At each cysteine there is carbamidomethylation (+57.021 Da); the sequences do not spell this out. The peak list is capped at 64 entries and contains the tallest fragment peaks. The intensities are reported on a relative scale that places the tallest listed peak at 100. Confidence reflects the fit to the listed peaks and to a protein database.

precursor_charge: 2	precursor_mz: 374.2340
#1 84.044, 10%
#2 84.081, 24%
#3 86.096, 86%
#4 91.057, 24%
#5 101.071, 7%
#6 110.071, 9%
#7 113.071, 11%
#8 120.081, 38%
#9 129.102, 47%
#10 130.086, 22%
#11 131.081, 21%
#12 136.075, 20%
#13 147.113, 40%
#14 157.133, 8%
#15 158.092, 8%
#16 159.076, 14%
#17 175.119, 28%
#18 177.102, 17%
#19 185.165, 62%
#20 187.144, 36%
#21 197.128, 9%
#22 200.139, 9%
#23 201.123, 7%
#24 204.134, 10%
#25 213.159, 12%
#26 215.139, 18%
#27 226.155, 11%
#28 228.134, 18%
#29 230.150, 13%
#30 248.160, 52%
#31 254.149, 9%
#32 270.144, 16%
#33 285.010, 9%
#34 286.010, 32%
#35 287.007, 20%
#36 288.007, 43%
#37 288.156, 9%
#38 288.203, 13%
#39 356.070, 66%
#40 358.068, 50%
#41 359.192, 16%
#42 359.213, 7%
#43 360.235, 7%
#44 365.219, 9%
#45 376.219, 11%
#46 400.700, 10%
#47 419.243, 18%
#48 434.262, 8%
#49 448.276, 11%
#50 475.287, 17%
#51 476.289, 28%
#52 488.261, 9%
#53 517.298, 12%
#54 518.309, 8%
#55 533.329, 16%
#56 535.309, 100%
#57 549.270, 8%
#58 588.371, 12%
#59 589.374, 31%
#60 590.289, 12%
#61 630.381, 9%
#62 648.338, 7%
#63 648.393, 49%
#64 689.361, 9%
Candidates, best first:
* VLSSLTK | probable
Mods: none
Chemical formula: C33H62N8O11
Calculated monoisotopic mass: 746.4538 Da
Precursor error: -0.5 ppm
Backbone bonds with an ion: 5 of 6
Protein: Transcription initiation factor TFIID subunit 5 (TAF5, Q15542)
Protein positions: 281-287
Species: Homo sapiens
Observed mass: 746.453 Da
What each peak is: y1 = 147.113, y2 = 248.160, y4 = 448.276, y5 = 535.309, y6 = 648.393, b2 = 213.159, y1-H2O = 129.102, y1-NH3 = 130.086, y2-H2O = 230.150, y5-H2O = 517.298, y6-H2O = 630.381, a2 = 185.165, int LSS-H2O = 270.144, int LSS = 288.156, immonium K-NH3 = 84.081, immonium L/I = 86.096

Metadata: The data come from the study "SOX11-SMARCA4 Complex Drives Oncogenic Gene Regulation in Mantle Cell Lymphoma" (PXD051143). The specimen is from Homo sapiens. The sample: strain: JVM2; material: nuclear protein extract; genotype: BioID2 only (control); treatment: doxycycline 0.1 ug/mL and biotin 50 uM; time: 24 h; extract: streptavidin pull-down of biotinylated proteins. Enzymatic digestion was performed using trypsin. Run on Orbitrap Fusion Lumos, fragmented with HCD.